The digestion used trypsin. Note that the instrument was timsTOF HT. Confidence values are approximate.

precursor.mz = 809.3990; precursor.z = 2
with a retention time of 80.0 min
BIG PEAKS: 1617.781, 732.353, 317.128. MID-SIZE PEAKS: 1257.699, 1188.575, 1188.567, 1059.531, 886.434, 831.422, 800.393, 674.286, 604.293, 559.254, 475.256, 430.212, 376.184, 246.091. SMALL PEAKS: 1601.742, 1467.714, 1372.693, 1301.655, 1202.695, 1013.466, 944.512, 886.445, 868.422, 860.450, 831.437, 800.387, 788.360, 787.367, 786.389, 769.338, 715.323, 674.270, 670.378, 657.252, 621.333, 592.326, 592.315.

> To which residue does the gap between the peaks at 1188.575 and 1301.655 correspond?
The spacing comes out at 113.080. That corresponds to leucine or isoleucine (L/I), residue mass 113.084.

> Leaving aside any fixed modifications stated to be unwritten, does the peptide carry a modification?
No modifications to list.

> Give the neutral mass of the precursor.
(m/z − 1.00728) × 2 = 1616.783 Da.

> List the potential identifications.
#1 NMALEDLVQEVDNK 0.99

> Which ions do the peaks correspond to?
{"b(2)": 246.091, "b(3)": 317.128, "y(3)": 376.184, "b(4)": 430.212, "y(4)": 475.256, "b(5)": 559.254, "y(5)": 604.293, "b(6)-NH3": 657.252, "b(6)": 674.286, "y(6)-NH3": 715.323, "y(6)": 732.353, "b(7)": 787.367, "prec-H2O++": 800.387, "y(7)": 831.422, "b(8)-H2O": 868.422, "b(8)": 886.434, "y(8)": 944.512, "y(9)": 1059.531, "y(10)": 1188.575, "y(11)": 1301.655, "y(12)": 1372.693, "prec": 1617.781}

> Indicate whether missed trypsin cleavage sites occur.
Missed cleavages: none.